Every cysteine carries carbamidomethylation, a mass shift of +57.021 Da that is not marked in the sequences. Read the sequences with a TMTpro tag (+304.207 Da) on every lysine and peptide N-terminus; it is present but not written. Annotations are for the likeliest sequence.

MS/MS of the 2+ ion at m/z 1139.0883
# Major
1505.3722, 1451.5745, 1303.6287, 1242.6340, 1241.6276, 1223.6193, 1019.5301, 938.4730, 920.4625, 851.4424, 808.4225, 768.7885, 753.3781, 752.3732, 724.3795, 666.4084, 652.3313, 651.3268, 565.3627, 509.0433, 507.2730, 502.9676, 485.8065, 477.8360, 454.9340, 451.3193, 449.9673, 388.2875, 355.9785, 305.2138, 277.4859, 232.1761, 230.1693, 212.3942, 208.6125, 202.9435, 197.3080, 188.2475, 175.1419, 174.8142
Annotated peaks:
y1+: 451.3193
y2+: 565.3627
y3+: 666.4084
b2+: 507.2730
b4+: 651.3268
b5+: 752.3732
b6+: 851.4424
b7+: 938.4730
b7-H2O+: 920.4625
b8-H2O+: 1019.5301
a5+: 724.3795
whole tag: 305.2138
ID: SDGSTVSVPM(ox)MAQTNK
Confidence in the match: tentative
Alternative assignments: SDGSTVSVPMM(ox)AQTNK - tentative
Protein match: Plasminogen activator inhibitor 1 (SERPINE1, P05121)
Position in protein: 215-230
Protein's organism: Homo sapiens
Measured neutral mass: 2276.162 Da

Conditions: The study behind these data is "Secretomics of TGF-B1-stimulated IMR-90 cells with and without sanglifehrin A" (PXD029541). The sample originates from Homo sapiens. Sample details: strain: IMR-90; material: lung fibroblast culture supernatant (secretome); method: TMT multiplexed, Orbitrap Fusion Lumos; extract: tryptic peptides. The sample was digested using trypsin.